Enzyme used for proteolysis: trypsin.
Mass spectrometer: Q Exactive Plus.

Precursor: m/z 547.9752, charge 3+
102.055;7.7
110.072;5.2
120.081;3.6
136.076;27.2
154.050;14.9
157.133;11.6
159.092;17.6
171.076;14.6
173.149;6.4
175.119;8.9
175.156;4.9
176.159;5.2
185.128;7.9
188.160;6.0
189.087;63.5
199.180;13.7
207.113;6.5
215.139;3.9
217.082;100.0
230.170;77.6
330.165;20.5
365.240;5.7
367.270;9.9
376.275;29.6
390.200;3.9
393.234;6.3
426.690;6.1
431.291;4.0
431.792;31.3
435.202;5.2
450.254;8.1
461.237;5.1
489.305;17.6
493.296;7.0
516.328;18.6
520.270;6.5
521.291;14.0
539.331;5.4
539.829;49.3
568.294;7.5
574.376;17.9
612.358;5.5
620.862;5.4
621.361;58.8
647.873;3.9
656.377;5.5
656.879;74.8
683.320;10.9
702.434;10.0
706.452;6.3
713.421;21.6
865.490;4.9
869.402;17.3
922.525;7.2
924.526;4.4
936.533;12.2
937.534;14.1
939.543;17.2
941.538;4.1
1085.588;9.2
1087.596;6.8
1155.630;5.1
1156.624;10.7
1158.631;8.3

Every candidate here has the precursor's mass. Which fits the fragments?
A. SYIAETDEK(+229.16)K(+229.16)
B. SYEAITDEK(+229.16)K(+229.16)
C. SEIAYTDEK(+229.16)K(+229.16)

SEIAYTDEK(+229.16)K(+229.16), listed as C. Totals of matched b and y ions: 5 for A, 5 for B and 10 for C.

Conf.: 0.99
Peak assignments: 376.275 = y1, 367.270 = y2++, 431.792 = y3++, 489.305 = y4++, 539.829 = y5++, 621.361 = y6++, 656.879 = y7++, 713.421 = y8++, 217.082 = b2, 330.165 = b3, 612.358 = y6-H2O++, 647.873 = y7-H2O++, 189.087 = a2, 157.133 = internal-IA-CO, 185.128 = internal-IA, 102.055 = imm. E, 136.076 = imm. Y, 230.170 = intact tag